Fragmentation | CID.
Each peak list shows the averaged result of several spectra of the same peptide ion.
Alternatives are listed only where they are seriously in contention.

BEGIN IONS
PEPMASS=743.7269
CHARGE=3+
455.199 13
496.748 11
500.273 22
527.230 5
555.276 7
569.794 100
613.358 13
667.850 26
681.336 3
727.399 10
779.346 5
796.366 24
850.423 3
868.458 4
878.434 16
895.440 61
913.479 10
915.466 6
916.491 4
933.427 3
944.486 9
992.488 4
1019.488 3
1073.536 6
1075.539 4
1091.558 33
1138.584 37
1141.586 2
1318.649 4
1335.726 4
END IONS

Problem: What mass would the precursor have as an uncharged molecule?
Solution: The expression (m/z − 1.00728) × 3 evaluates to 2228.159 Da.

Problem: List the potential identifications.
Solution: QNVPIEDVPVPQWNIPVER - confident

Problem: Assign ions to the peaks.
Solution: 500.273 [y4], 613.358 [y5], 727.399 [y6], 913.479 [y7], 1138.584 [y9], 569.794 [y9^2+], 667.850 [y11^2+], 944.486 [y16^2+], 681.336 [b6], 796.366 [b7], 895.440 [b8], 992.488 [b9], 1091.558 [b10], 779.346 [b7-NH3], 1073.536 [b10-H2O], 455.199 [internal PIED]